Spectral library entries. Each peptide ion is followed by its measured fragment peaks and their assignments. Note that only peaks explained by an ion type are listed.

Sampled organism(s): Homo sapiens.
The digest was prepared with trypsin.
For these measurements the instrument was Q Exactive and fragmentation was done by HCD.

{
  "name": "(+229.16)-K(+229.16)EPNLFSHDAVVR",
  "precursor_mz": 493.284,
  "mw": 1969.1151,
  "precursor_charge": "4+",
  "ions": {"120.08": [0.447, "immonium F"], "158.09": [0.129, "y1-NH3"], "175.12": [0.575, "y1"], "230.17": [0.913, "tag ion"], "257.16": [0.150, "y2-NH3"], "274.19": [0.040, "y2"], "286.14": [0.047, "internal DAV"], "348.69": [0.051, "y6 2+"], "358.74": [0.319, "b2 2+"], "407.27": [0.118, "b3 2+"], "444.29": [0.489, "y4"], "464.29": [1.000, "b4 2+"], "509.62": [0.170, "b9 3+"], "520.83": [0.376, "b5 2+"], "559.32": [0.406, "y5"], "594.36": [0.135, "b6 2+"], "628.87": [0.103, "b7-H2O 2+"], "637.88": [0.123, "b7 2+"], "696.38": [0.129, "y6"], "765.40": [0.044, "y7-H2O"], "783.41": [0.163, "y7"]}
}
Estimated probability: 0.99